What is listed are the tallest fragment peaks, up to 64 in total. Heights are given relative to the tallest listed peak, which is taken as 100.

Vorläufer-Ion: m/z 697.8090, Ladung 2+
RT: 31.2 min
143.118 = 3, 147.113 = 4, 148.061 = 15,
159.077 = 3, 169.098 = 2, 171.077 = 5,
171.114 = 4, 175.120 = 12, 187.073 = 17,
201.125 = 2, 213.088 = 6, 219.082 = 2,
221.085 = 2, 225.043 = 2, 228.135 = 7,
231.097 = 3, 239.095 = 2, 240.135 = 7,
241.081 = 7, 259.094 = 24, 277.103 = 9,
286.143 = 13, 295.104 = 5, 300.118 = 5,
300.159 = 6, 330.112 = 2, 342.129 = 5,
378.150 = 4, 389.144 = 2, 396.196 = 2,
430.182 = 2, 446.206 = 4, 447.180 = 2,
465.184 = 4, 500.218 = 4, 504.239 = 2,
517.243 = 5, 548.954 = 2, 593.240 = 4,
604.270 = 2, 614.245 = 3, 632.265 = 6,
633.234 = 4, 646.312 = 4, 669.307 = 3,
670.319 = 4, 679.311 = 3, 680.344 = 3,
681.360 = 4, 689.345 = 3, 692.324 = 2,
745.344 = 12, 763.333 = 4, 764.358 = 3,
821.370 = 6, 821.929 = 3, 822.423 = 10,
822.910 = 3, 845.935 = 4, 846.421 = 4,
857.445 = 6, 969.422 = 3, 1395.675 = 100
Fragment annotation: 148.06 = y1 | 277.10 = y2 | 378.15 = y3 | 465.18 = y4 | 593.24 = y5 | 763.33 = y7 | 187.07 = b2 | 286.14 = b3 | 632.27 = b6 | 745.34 = b7 | 259.09 = y2-H2O | 447.18 = y4-H2O | 633.23 = y6-NH3 | 681.36 = b7-CH4SO | 159.08 = a2 | 446.21 = int. VQAM[Oxidation]
Ranked matches: {"GEVQAM[Oxidation]LGQSTEE": "confident"}
Mods: oxidation on M6
Formula: C55H91N15O25S
Precursor error: +0.2 ppm
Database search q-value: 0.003
Protein: Apolipoprotein E (APOE, P02649)
Observed mass: 1393.603 Da
Cleavage: one end was not made by the enzyme
Order not shown by the fragments: G1-E2, Q4-M6

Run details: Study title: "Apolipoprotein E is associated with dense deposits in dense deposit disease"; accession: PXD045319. Derived from Homo sapiens. Sample conditions: material: laser-microdissected glomeruli (FFPE kidney biopsy); clinical group: dense deposit disease. Protease for the digest: trypsin.